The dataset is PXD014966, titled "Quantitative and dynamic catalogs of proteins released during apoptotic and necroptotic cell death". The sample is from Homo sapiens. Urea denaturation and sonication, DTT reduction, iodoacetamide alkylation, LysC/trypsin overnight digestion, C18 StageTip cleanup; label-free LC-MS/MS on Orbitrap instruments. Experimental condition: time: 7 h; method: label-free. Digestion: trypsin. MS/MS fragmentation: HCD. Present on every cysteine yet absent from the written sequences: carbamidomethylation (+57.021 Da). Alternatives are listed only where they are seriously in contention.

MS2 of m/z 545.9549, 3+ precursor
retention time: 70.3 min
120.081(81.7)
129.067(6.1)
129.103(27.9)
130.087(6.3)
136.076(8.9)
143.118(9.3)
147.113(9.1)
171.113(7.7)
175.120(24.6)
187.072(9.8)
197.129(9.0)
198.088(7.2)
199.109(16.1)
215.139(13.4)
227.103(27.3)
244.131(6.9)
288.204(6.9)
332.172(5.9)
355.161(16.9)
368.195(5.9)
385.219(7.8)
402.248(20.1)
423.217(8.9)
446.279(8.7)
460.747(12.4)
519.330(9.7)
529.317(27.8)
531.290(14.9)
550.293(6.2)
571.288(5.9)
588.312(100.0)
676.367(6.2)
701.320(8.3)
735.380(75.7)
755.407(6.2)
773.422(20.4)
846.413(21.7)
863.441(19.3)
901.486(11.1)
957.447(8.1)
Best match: KFGLTPEQFGENLR - 99%
Formula: C74H114N20O22
Calculated monoisotopic mass: 1634.8417 Da
Error: +0.7 ppm
Taxon: Homo sapiens
Residues whose order the peaks leave open: K1-L4, T5-E7
Peak annotations: {"120.081": "immonium F", "143.118": "internal GL-CO", "171.113": "internal GL", "175.120": "y1", "187.072": "internal GE", "197.129": "internal LT-H2O", "199.109": "internal TP", "215.139": "internal LT", "227.103": "internal PE", "288.204": "y2", "355.161": "internal PEQ", "368.195": "y6^2+", "385.219": "y3-NH3", "402.248": "y3", "423.217": "y7-H2O^2+", "446.279": "b4", "529.317": "b5-H2O", "531.290": "y4", "571.288": "y5-NH3", "588.312": "y5", "735.380": "y6", "755.407": "b7-H2O", "773.422": "b7", "846.413": "y7-NH3", "863.441": "y7", "901.486": "b8"}